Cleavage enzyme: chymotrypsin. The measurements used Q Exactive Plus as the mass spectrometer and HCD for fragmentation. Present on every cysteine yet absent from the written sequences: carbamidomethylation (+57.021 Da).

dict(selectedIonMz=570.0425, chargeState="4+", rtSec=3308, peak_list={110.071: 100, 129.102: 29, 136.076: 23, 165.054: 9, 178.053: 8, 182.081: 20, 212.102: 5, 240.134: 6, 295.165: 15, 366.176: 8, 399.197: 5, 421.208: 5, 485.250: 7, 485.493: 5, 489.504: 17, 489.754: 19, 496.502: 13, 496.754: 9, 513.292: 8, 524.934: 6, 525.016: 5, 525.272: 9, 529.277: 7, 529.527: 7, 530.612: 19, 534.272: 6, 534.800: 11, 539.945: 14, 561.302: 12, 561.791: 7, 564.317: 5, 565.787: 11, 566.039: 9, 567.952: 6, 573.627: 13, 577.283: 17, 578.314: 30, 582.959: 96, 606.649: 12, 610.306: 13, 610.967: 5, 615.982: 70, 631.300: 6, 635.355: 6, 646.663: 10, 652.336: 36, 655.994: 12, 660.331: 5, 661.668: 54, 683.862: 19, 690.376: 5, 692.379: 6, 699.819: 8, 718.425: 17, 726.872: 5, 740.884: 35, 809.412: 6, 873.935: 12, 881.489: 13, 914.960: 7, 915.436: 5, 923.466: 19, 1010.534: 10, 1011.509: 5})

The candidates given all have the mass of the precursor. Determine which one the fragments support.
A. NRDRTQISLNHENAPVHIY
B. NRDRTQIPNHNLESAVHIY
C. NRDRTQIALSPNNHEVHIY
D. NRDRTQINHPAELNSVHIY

C. Ion types: b and y; matched: 7 for A, 7 for B, 15 for C and 8 for D.

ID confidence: firm, 99%
Assignments: 110.071 immonium H; 582.959 b15+++; 615.982 b16+++; 661.668 b17+++; 740.884 b13++; 578.314 b10++; 136.076 immonium Y; 182.081 y1; 923.466 b16++; 683.862 b12++; 295.165 y2; 539.945 b14+++; 873.935 b15++; 565.787 prec-NH3++++; 534.800 b9++; 566.039 prec-NH3++++ isotope; 366.176 int. HEV; 914.960 b16-NH3++; 809.412 b14++; 212.102 int. PN; 660.331 y5; 399.197 y6++